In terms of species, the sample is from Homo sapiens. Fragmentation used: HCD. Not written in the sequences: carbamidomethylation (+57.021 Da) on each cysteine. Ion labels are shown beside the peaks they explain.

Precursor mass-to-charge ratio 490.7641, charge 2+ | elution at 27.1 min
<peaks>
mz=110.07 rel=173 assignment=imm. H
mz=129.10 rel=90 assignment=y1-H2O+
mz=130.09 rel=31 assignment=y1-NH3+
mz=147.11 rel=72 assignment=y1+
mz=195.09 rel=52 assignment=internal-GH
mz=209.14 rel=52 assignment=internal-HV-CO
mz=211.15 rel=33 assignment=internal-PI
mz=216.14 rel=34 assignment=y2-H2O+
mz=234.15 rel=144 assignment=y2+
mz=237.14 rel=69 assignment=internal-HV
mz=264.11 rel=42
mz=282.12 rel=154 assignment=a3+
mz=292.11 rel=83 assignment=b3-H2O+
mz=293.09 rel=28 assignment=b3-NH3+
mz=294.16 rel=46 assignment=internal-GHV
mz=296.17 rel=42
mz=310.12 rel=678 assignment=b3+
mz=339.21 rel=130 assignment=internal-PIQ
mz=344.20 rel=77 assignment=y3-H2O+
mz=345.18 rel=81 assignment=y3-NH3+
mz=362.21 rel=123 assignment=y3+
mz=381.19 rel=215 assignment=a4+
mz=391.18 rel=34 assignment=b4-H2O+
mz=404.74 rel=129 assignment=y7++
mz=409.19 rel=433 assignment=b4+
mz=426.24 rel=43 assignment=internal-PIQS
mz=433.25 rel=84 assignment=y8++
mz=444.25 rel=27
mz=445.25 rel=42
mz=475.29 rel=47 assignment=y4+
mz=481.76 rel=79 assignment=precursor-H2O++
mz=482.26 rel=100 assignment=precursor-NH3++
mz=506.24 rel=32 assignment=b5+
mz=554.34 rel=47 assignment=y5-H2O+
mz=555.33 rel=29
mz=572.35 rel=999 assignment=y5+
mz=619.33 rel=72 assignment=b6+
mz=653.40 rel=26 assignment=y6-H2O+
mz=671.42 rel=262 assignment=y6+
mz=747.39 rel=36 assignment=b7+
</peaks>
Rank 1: N[+0.9840]GHVPIQSK - 99%
PTMs: deamidation on N1
Chemical formula: C42H69N13O14
Monoisotopic mass: 979.5087 Da
Error: +5.0 ppm
Share of listed intensity explained: 96%
Observed mass: 979.514 Da